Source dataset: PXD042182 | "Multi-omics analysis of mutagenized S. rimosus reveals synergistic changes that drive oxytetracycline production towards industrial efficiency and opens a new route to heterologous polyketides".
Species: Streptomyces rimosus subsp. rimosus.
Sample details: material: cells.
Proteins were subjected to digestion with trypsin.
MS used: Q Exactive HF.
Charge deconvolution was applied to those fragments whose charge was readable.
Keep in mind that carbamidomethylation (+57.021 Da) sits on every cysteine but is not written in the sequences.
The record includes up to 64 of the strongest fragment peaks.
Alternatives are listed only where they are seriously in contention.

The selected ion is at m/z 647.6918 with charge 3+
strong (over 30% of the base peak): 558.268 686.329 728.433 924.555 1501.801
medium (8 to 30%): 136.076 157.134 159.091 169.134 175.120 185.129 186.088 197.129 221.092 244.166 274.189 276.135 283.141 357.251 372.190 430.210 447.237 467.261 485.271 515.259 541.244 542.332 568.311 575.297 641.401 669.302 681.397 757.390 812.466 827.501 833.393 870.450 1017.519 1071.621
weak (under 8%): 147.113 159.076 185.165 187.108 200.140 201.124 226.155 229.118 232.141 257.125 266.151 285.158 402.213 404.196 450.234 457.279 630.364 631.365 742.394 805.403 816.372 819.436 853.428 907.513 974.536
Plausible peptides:
#1 IAPGQFQQFPVSVGQLPK (prob. 99%)
PTMs: none; Calculated mass: 1940.0520 Da; Matched intensity: 66%; Cleavages seen: 12 of 17; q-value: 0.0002; Source protein: YncI copper-binding domain-containing protein (SRIMR7_19120, A0ABY3Z1V5); Residues: 145-162
Explained peaks: 147.113 = y1, 244.166 = y2, 357.251 = y3, 542.332 = y5, 641.401 = y6, 728.433 = y7, 827.501 = y8, 924.555 = y9, 1071.621 = y10, 185.129 = b2, 467.261 = b5, 742.394 = b7, 870.450 = b8, 1017.519 = b9, 226.155 = y2-H2O, 450.234 = b5-NH3, 853.428 = b8-NH3, 157.134 = a2, 169.134 = int(PV-CO), 186.088 = int(GQ), 187.108 = int(VS), 197.129 = int(PV), 257.125 = int(QQ), 276.135 = int(QF), 283.141 = int(PGQ), 285.158 = int(VGQ), 372.190 = int(SVGQ), 404.196 = int(QFQ), 430.210 = int(PGQF), 558.268 = int(PGQFQ), 568.311 = int(PVSVGQ), 686.329 = int(PGQFQQ)